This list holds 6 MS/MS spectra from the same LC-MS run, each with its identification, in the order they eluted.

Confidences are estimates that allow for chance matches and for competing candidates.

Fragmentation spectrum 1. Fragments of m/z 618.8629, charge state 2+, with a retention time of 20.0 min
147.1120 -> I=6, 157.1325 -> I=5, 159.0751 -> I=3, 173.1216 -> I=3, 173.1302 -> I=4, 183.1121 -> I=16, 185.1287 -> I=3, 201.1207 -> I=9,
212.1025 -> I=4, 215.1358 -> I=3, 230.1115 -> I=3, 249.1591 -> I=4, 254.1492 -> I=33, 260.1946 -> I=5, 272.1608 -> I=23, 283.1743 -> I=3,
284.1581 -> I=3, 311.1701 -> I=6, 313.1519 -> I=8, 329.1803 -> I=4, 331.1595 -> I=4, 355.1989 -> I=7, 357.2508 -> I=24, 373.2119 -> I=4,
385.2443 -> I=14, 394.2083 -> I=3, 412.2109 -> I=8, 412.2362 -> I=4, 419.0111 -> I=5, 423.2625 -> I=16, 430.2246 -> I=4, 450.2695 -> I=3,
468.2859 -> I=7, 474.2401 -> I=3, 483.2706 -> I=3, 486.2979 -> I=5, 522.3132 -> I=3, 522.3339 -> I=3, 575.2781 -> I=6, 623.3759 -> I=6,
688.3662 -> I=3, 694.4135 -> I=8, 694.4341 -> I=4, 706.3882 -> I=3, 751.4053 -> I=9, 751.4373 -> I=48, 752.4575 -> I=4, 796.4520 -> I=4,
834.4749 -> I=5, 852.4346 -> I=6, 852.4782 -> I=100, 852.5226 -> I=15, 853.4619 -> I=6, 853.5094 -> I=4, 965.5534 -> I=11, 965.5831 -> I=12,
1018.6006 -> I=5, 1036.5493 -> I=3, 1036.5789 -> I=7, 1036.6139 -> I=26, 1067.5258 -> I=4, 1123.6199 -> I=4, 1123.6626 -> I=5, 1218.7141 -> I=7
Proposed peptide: LSAITGATVYLK
Conf.: almost certain
Matched intensity: 70% | Bond coverage: 11 of 11 | Neutral mass: 1235.711 Da
Matched peaks:
147.1120 -> I=6 (y(1)), 157.1325 -> I=5 (internal AI-CO), 159.0751 -> I=3 (internal SA), 173.1216 -> I=3 (?), 173.1302 -> I=4 (a(2)), 183.1121 -> I=16 (b(2)-H2O), 185.1287 -> I=3 (internal AI), 201.1207 -> I=9 (b(2)),
212.1025 -> I=4 (internal TGA-H2O), 215.1358 -> I=3 (?), 230.1115 -> I=3 (internal TGA), 249.1591 -> I=4 (?), 254.1492 -> I=33 (b(3)-H2O), 260.1946 -> I=5 (y(2)), 272.1608 -> I=23 (b(3)), 283.1743 -> I=3 (?),
284.1581 -> I=3 (?), 311.1701 -> I=6 (?), 313.1519 -> I=8 (?), 329.1803 -> I=4 (internal GATV), 331.1595 -> I=4 (internal TGAT), 355.1989 -> I=7 (?), 357.2508 -> I=24 (a(4)), 373.2119 -> I=4 (?),
385.2443 -> I=14 (b(4)), 394.2083 -> I=3 (?), 412.2109 -> I=8 (?), 412.2362 -> I=4 (?), 419.0111 -> I=5 (?), 423.2625 -> I=16 (y(3)), 430.2246 -> I=4 (?), 450.2695 -> I=3 (?),
468.2859 -> I=7 (b(5)-H2O), 474.2401 -> I=3 (?), 483.2706 -> I=3 (?), 486.2979 -> I=5 (b(5)), 522.3132 -> I=3 (?), 522.3339 -> I=3 (y(4)), 575.2781 -> I=6 (?), 623.3759 -> I=6 (y(5)),
688.3662 -> I=3 (?), 694.4135 -> I=8 (y(6)), 694.4341 -> I=4 (?), 706.3882 -> I=3 (?), 751.4053 -> I=9 (?), 751.4373 -> I=48 (y(7)), 752.4575 -> I=4 (?), 796.4520 -> I=4 (b(9)-H2O),
834.4749 -> I=5 (y(8)-H2O), 852.4346 -> I=6 (?), 852.4782 -> I=100 (y(8)), 852.5226 -> I=15 (?), 853.4619 -> I=6 (?), 853.5094 -> I=4 (?), 965.5534 -> I=11 (y(9)), 965.5831 -> I=12 (?),
1018.6006 -> I=5 (y(10)-H2O), 1036.5493 -> I=3 (?), 1036.5789 -> I=7 (?), 1036.6139 -> I=26 (y(10)), 1067.5258 -> I=4 (?), 1123.6199 -> I=4 (y(11)), 1123.6626 -> I=5 (?), 1218.7141 -> I=7 (?)

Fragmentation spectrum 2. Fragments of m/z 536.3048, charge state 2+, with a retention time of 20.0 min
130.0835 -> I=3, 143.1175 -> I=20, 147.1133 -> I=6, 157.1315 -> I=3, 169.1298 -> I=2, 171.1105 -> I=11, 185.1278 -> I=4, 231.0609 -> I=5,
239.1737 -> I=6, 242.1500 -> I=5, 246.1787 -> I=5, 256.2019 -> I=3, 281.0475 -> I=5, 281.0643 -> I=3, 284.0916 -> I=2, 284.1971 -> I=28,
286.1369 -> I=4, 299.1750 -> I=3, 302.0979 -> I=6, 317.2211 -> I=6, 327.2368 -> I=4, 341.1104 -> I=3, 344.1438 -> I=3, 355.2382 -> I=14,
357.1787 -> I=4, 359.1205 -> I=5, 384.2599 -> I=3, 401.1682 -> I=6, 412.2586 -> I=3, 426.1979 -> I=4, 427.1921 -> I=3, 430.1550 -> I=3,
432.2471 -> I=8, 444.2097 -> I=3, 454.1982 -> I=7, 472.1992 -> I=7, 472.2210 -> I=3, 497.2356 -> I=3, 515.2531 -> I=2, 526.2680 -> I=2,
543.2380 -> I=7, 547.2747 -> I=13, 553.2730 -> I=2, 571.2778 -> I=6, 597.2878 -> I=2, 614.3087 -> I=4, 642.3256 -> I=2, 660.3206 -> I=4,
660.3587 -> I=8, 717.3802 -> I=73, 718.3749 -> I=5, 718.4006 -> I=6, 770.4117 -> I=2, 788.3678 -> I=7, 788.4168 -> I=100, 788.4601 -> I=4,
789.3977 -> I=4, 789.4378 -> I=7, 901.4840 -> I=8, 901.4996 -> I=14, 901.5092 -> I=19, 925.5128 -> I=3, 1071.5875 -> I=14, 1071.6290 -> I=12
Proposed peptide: GLIAGLDDAVK
Conf.: almost certain
Matched intensity: 65% | Bond coverage: 9 of 10 | Neutral mass: 1070.595 Da
Matched peaks:
130.0835 -> I=3 (?), 143.1175 -> I=20 (a(2)), 147.1133 -> I=6 (y(1)), 157.1315 -> I=3 (?), 169.1298 -> I=2 (?), 171.1105 -> I=11 (b(2)), 185.1278 -> I=4 (internal IA), 231.0609 -> I=5 (internal DD),
239.1737 -> I=6 (?), 242.1500 -> I=5 (internal IAG), 246.1787 -> I=5 (y(2)), 256.2019 -> I=3 (a(3)), 281.0475 -> I=5 (?), 281.0643 -> I=3 (?), 284.0916 -> I=2 (?), 284.1971 -> I=28 (b(3)),
286.1369 -> I=4 (?), 299.1750 -> I=3 (?), 302.0979 -> I=6 (internal DDA), 317.2211 -> I=6 (y(3)), 327.2368 -> I=4 (?), 341.1104 -> I=3 (?), 344.1438 -> I=3 (internal LDD), 355.2382 -> I=14 (b(4)),
357.1787 -> I=4 (internal AGLD), 359.1205 -> I=5 (?), 384.2599 -> I=3 (a(5)), 401.1682 -> I=6 (internal GLDD), 412.2586 -> I=3 (b(5)), 426.1979 -> I=4 (?), 427.1921 -> I=3 (?), 430.1550 -> I=3 (?),
432.2471 -> I=8 (y(4)), 444.2097 -> I=3 (?), 454.1982 -> I=7 (?), 472.1992 -> I=7 (?), 472.2210 -> I=3 (?), 497.2356 -> I=3 (?), 515.2531 -> I=2 (?), 526.2680 -> I=2 (?),
543.2380 -> I=7 (?), 547.2747 -> I=13 (y(5)), 553.2730 -> I=2 (?), 571.2778 -> I=6 (?), 597.2878 -> I=2 (?), 614.3087 -> I=4 (?), 642.3256 -> I=2 (?), 660.3206 -> I=4 (?),
660.3587 -> I=8 (y(6)), 717.3802 -> I=73 (y(7)), 718.3749 -> I=5 (?), 718.4006 -> I=6 (?), 770.4117 -> I=2 (y(8)-H2O), 788.3678 -> I=7 (?), 788.4168 -> I=100 (y(8)), 788.4601 -> I=4 (?),
789.3977 -> I=4 (?), 789.4378 -> I=7 (?), 901.4840 -> I=8 (?), 901.4996 -> I=14 (y(9)), 901.5092 -> I=19 (?), 925.5128 -> I=3 (b(10)), 1071.5875 -> I=14 (?), 1071.6290 -> I=12 (?)

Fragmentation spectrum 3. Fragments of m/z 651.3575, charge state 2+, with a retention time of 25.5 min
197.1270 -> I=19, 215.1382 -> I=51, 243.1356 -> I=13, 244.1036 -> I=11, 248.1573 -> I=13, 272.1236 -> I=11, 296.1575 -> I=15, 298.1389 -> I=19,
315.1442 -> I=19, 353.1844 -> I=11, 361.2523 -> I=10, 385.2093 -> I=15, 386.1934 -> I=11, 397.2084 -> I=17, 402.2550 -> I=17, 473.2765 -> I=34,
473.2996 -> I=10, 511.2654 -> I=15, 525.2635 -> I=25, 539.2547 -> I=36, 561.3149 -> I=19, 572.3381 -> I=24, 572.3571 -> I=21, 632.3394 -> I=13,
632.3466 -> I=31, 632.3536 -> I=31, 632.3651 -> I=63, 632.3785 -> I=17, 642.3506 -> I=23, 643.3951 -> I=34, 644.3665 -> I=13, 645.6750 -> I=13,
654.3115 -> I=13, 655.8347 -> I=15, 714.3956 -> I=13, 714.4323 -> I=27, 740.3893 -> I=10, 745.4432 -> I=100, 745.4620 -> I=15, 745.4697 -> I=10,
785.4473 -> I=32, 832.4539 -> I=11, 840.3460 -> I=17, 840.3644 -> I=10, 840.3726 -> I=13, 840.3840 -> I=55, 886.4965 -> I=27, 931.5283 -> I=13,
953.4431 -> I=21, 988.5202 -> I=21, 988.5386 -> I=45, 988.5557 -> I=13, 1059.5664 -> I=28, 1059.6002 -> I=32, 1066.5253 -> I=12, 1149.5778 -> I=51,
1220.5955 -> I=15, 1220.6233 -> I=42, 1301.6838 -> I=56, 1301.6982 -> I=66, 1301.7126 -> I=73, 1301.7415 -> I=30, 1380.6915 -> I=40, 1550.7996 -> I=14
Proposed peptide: ELAGWLAEALTK
Conf.: almost certain
Matched intensity: 34% | Bond coverage: 7 of 11 | Neutral mass: 1300.700 Da
Matched peaks:
197.1270 -> I=19 (?), 215.1382 -> I=51 (a(2)), 243.1356 -> I=13 (b(2)), 244.1036 -> I=11 (?), 248.1573 -> I=13 (y(2)), 272.1236 -> I=11 (internal AEA), 296.1575 -> I=15 (b(3)-H2O), 298.1389 -> I=19 (?),
315.1442 -> I=19 (internal AGW), 353.1844 -> I=11 (b(4)-H2O), 361.2523 -> I=10 (?), 385.2093 -> I=15 (internal LAEA), 386.1934 -> I=11 (?), 397.2084 -> I=17 (?), 402.2550 -> I=17 (?), 473.2765 -> I=34 (?),
473.2996 -> I=10 (?), 511.2654 -> I=15 (?), 525.2635 -> I=25 (?), 539.2547 -> I=36 (b(5)-H2O), 561.3149 -> I=19 (y(5)), 572.3381 -> I=24 (?), 572.3571 -> I=21 (?), 632.3394 -> I=13 (?),
632.3466 -> I=31 (?), 632.3536 -> I=31 (?), 632.3651 -> I=63 (y(6)), 632.3785 -> I=17 (?), 642.3506 -> I=23 (precursor-H2O++), 643.3951 -> I=34 (?), 644.3665 -> I=13 (?), 645.6750 -> I=13 (?),
654.3115 -> I=13 (?), 655.8347 -> I=15 (?), 714.3956 -> I=13 (?), 714.4323 -> I=27 (?), 740.3893 -> I=10 (?), 745.4432 -> I=100 (y(7)), 745.4620 -> I=15 (?), 745.4697 -> I=10 (?),
785.4473 -> I=32 (?), 832.4539 -> I=11 (?), 840.3460 -> I=17 (?), 840.3644 -> I=10 (?), 840.3726 -> I=13 (?), 840.3840 -> I=55 (?), 886.4965 -> I=27 (?), 931.5283 -> I=13 (y(8)),
953.4431 -> I=21 (?), 988.5202 -> I=21 (?), 988.5386 -> I=45 (y(9)), 988.5557 -> I=13 (?), 1059.5664 -> I=28 (?), 1059.6002 -> I=32 (y(10)), 1066.5253 -> I=12 (?), 1149.5778 -> I=51 (?),
1220.5955 -> I=15 (?), 1220.6233 -> I=42 (?), 1301.6838 -> I=56 (?), 1301.6982 -> I=66 (?), 1301.7126 -> I=73 (precursor), 1301.7415 -> I=30 (?), 1380.6915 -> I=40 (?), 1550.7996 -> I=14 (?)

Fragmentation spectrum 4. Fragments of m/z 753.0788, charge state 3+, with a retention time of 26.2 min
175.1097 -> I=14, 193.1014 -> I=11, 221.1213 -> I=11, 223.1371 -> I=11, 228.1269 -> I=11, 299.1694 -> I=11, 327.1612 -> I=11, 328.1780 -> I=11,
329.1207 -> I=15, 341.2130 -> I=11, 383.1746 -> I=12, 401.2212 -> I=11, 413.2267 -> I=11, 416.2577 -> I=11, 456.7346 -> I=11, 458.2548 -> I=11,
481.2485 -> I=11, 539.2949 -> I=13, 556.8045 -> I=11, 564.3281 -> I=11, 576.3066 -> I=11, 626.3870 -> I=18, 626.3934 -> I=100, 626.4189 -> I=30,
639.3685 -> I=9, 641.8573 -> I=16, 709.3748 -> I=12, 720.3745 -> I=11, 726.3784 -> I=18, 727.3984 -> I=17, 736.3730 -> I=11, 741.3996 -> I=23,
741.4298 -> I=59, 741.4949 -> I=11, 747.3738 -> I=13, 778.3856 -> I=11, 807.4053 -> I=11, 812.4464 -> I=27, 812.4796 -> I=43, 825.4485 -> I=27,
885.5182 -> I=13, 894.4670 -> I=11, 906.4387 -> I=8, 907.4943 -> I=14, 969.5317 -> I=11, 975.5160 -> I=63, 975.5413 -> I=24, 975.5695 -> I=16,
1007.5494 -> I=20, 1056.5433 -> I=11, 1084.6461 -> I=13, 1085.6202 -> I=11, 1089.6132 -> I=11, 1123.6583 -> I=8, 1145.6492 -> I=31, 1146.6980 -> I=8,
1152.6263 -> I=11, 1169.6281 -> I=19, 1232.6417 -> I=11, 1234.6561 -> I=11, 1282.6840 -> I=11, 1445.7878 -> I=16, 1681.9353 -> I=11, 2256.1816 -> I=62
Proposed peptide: VQEAGAGIVSLSGLYADPLGALR
Conf.: highly likely
Matched intensity: 39% | Bond coverage: 10 of 22 | Neutral mass: 2256.215 Da
Matched peaks:
175.1097 -> I=14 (?), 193.1014 -> I=11 (?), 221.1213 -> I=11 (?), 223.1371 -> I=11 (?), 228.1269 -> I=11 (?), 299.1694 -> I=11 (internal GAGI), 327.1612 -> I=11 (?), 328.1780 -> I=11 (?),
329.1207 -> I=15 (?), 341.2130 -> I=11 (?), 383.1746 -> I=12 (?), 401.2212 -> I=11 (?), 413.2267 -> I=11 (?), 416.2577 -> I=11 (y(4)), 456.7346 -> I=11 (?), 458.2548 -> I=11 (?),
481.2485 -> I=11 (?), 539.2949 -> I=13 (?), 556.8045 -> I=11 (?), 564.3281 -> I=11 (?), 576.3066 -> I=11 (?), 626.3870 -> I=18 (?), 626.3934 -> I=100 (y(6)), 626.4189 -> I=30 (?),
639.3685 -> I=9 (?), 641.8573 -> I=16 (?), 709.3748 -> I=12 (?), 720.3745 -> I=11 (?), 726.3784 -> I=18 (b(8)), 727.3984 -> I=17 (?), 736.3730 -> I=11 (?), 741.3996 -> I=23 (?),
741.4298 -> I=59 (y(7)), 741.4949 -> I=11 (?), 747.3738 -> I=13 (?), 778.3856 -> I=11 (?), 807.4053 -> I=11 (?), 812.4464 -> I=27 (y(8)), 812.4796 -> I=43 (?), 825.4485 -> I=27 (b(9)),
885.5182 -> I=13 (?), 894.4670 -> I=11 (b(10)-H2O), 906.4387 -> I=8 (?), 907.4943 -> I=14 (?), 969.5317 -> I=11 (?), 975.5160 -> I=63 (y(9)), 975.5413 -> I=24 (?), 975.5695 -> I=16 (?),
1007.5494 -> I=20 (b(11)-H2O), 1056.5433 -> I=11 (?), 1084.6461 -> I=13 (?), 1085.6202 -> I=11 (?), 1089.6132 -> I=11 (?), 1123.6583 -> I=8 (?), 1145.6492 -> I=31 (y(11)), 1146.6980 -> I=8 (?),
1152.6263 -> I=11 (?), 1169.6281 -> I=19 (b(13)), 1232.6417 -> I=11 (y(12)), 1234.6561 -> I=11 (?), 1282.6840 -> I=11 (b(14)), 1445.7878 -> I=16 (b(15)), 1681.9353 -> I=11 (?), 2256.1816 -> I=62 (?)

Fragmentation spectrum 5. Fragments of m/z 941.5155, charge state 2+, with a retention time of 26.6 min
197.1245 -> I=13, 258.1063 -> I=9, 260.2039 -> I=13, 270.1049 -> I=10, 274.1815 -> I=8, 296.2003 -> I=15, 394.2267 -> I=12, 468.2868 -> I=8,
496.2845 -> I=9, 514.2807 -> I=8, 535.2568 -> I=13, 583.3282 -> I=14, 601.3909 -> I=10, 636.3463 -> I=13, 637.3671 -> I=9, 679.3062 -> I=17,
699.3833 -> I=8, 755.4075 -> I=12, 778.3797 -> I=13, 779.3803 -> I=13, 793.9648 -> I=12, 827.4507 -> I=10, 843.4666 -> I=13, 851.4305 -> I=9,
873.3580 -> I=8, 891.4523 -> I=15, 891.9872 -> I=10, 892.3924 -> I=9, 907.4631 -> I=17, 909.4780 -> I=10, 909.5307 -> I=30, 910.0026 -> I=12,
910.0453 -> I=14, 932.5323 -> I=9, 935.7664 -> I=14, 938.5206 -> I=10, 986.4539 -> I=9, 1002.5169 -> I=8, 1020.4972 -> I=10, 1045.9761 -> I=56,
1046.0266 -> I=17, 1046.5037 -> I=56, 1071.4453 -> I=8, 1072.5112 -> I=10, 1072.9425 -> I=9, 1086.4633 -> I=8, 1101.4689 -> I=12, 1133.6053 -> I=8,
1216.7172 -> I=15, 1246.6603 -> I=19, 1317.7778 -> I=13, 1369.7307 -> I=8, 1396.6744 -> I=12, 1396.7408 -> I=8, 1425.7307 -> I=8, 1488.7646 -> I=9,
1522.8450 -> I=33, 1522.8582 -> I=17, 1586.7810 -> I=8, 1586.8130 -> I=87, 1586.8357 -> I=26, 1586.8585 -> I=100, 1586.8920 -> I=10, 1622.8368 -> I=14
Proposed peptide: VPVPGDTGGAAM(+15.99)VIDLLLK
Conf.: highly likely
Matched intensity: 16% | Bond coverage: 8 of 18 | Neutral mass: 1881.016 Da
Matched peaks:
197.1245 -> I=13 (?), 258.1063 -> I=9 (?), 260.2039 -> I=13 (?), 270.1049 -> I=10 (?), 274.1815 -> I=8 (?), 296.2003 -> I=15 (b(3)), 394.2267 -> I=12 (?), 468.2868 -> I=8 (?),
496.2845 -> I=9 (?), 514.2807 -> I=8 (?), 535.2568 -> I=13 (?), 583.3282 -> I=14 (?), 601.3909 -> I=10 (y(5)), 636.3463 -> I=13 (?), 637.3671 -> I=9 (?), 679.3062 -> I=17 (?),
699.3833 -> I=8 (?), 755.4075 -> I=12 (?), 778.3797 -> I=13 (?), 779.3803 -> I=13 (?), 793.9648 -> I=12 (?), 827.4507 -> I=10 (?), 843.4666 -> I=13 (y(17)++), 851.4305 -> I=9 (b(10)),
873.3580 -> I=8 (?), 891.4523 -> I=15 (?), 891.9872 -> I=10 (y(18)++), 892.3924 -> I=9 (?), 907.4631 -> I=17 (?), 909.4780 -> I=10 (?), 909.5307 -> I=30 (?), 910.0026 -> I=12 (?),
910.0453 -> I=14 (?), 932.5323 -> I=9 (precursor-H2O++), 935.7664 -> I=14 (?), 938.5206 -> I=10 (?), 986.4539 -> I=9 (?), 1002.5169 -> I=8 (?), 1020.4972 -> I=10 (?), 1045.9761 -> I=56 (?),
1046.0266 -> I=17 (?), 1046.5037 -> I=56 (?), 1071.4453 -> I=8 (?), 1072.5112 -> I=10 (?), 1072.9425 -> I=9 (?), 1086.4633 -> I=8 (?), 1101.4689 -> I=12 (?), 1133.6053 -> I=8 (?),
1216.7172 -> I=15 (y(12)), 1246.6603 -> I=19 (?), 1317.7778 -> I=13 (?), 1369.7307 -> I=8 (?), 1396.6744 -> I=12 (b(15)), 1396.7408 -> I=8 (?), 1425.7307 -> I=8 (?), 1488.7646 -> I=9 (?),
1522.8450 -> I=33 (y(16)-CH4SO), 1522.8582 -> I=17 (?), 1586.7810 -> I=8 (?), 1586.8130 -> I=87 (?), 1586.8357 -> I=26 (y(16)), 1586.8585 -> I=100 (?), 1586.8920 -> I=10 (?), 1622.8368 -> I=14 (b(17))

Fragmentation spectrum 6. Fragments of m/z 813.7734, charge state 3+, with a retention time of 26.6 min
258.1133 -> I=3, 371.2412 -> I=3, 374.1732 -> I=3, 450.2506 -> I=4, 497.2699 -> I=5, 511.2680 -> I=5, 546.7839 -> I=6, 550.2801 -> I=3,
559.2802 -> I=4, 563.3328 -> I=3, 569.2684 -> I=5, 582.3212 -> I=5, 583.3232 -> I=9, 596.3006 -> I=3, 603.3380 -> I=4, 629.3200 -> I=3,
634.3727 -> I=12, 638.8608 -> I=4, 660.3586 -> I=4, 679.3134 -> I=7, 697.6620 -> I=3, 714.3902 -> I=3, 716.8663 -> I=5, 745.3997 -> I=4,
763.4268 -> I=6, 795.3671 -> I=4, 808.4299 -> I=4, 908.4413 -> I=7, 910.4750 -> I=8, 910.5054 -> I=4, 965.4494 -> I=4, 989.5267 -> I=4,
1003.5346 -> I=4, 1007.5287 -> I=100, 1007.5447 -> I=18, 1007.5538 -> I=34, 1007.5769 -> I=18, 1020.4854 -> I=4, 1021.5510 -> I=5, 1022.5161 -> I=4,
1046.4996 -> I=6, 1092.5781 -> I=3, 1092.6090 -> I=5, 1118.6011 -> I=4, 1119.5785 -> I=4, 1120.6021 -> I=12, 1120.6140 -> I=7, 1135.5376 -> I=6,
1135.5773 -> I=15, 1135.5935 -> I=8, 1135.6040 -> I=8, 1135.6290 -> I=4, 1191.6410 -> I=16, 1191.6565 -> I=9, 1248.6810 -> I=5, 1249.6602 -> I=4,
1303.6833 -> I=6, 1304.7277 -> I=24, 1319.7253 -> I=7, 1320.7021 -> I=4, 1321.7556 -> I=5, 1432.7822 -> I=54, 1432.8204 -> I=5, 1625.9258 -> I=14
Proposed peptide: DTSHKPELLVALQPFEALAGFR
Conf.: almost certain
Matched intensity: 53% | Bond coverage: 12 of 21 | Neutral mass: 2438.298 Da
Matched peaks:
258.1133 -> I=3 (?), 371.2412 -> I=3 (?), 374.1732 -> I=3 (internal PFE), 450.2506 -> I=4 (y(4)), 497.2699 -> I=5 (?), 511.2680 -> I=5 (b(9)++), 546.7839 -> I=6 (?), 550.2801 -> I=3 (?),
559.2802 -> I=4 (?), 563.3328 -> I=3 (y(5)), 569.2684 -> I=5 (b(5)), 582.3212 -> I=5 (?), 583.3232 -> I=9 (?), 596.3006 -> I=3 (?), 603.3380 -> I=4 (?), 629.3200 -> I=3 (?),
634.3727 -> I=12 (y(6)), 638.8608 -> I=4 (?), 660.3586 -> I=4 (y(12)++), 679.3134 -> I=7 (?), 697.6620 -> I=3 (?), 714.3902 -> I=3 (?), 716.8663 -> I=5 (?), 745.3997 -> I=4 (y(7)-H2O),
763.4268 -> I=6 (?), 795.3671 -> I=4 (b(7)), 808.4299 -> I=4 (?), 908.4413 -> I=7 (b(8)), 910.4750 -> I=8 (y(8)), 910.5054 -> I=4 (?), 965.4494 -> I=4 (?), 989.5267 -> I=4 (y(9)-H2O),
1003.5346 -> I=4 (b(9)-H2O), 1007.5287 -> I=100 (y(9)), 1007.5447 -> I=18 (?), 1007.5538 -> I=34 (?), 1007.5769 -> I=18 (?), 1020.4854 -> I=4 (?), 1021.5510 -> I=5 (b(9)), 1022.5161 -> I=4 (?),
1046.4996 -> I=6 (?), 1092.5781 -> I=3 (?), 1092.6090 -> I=5 (a(10)), 1118.6011 -> I=4 (?), 1119.5785 -> I=4 (?), 1120.6021 -> I=12 (b(10)), 1120.6140 -> I=7 (?), 1135.5376 -> I=6 (?),
1135.5773 -> I=15 (?), 1135.5935 -> I=8 (y(10)), 1135.6040 -> I=8 (?), 1135.6290 -> I=4 (?), 1191.6410 -> I=16 (b(11)), 1191.6565 -> I=9 (?), 1248.6810 -> I=5 (y(11)), 1249.6602 -> I=4 (?),
1303.6833 -> I=6 (?), 1304.7277 -> I=24 (b(12)), 1319.7253 -> I=7 (y(12)), 1320.7021 -> I=4 (?), 1321.7556 -> I=5 (?), 1432.7822 -> I=54 (b(13)), 1432.8204 -> I=5 (?), 1625.9258 -> I=14 (?)

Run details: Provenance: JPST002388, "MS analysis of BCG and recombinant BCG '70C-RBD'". The study checks expression of a recombinant fusion protein (MPB70 C-terminal region with the SARS-CoV-2 spike receptor-binding domain) in Mycobacterium bovis BCG. Culture filtrate and cell lysate of parental BCG and recombinant BCG 70C-RBD were separated by SDS-PAGE, and bands near 40 and 60 kDa were analysed by LC-MS/MS. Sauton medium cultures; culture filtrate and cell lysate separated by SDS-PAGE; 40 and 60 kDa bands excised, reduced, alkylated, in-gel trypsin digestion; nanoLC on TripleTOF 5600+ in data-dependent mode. The sample: organism: Mycobacterium bovis BCG; medium: Sauton medium; extract: SDS-PAGE gel band, in-gel trypsin digest. The proteins were cleaved with trypsin. The mass spectrometer was TripleTOF 5600.